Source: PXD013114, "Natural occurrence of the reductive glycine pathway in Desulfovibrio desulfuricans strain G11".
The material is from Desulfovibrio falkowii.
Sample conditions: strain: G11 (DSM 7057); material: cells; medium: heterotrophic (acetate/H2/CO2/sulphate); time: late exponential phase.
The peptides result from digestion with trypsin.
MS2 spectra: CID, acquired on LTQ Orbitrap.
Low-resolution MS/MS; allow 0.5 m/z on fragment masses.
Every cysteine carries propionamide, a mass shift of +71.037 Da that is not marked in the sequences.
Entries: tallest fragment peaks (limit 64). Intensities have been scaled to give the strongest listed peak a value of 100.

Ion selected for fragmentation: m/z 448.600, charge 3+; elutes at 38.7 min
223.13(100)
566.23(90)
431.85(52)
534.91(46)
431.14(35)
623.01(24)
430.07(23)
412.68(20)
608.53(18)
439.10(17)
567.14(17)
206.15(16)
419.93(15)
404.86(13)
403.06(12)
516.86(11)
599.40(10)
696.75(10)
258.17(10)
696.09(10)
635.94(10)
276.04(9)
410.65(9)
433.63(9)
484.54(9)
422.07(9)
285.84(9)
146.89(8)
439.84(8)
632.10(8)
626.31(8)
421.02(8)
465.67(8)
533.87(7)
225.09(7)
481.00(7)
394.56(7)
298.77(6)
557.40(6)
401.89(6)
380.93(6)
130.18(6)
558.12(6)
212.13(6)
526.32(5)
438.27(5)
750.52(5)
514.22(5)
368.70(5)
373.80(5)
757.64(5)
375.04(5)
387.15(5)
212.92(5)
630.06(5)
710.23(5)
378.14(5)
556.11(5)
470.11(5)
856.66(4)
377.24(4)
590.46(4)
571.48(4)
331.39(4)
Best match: VLVKRLETEEK (0.99)
Formula: C59H106N16O19; Explained intensity: 28%; Protein match: Co-chaperonin GroES (groES, A0ABQ0E6B4); Protein positions: 10-20; Protein's organism: Desulfovibrio falkowii
Fragment ions:
- y1, 146.89
- y2-H2O, 258.17
- y2, 276.04
- b5++, 298.77
- y3-H2O, 387.15
- b7++, 419.93
- y8++, 516.86
- b9++, 534.91
- y9++, 566.23
- b10++, 599.40
- y10++, 623.01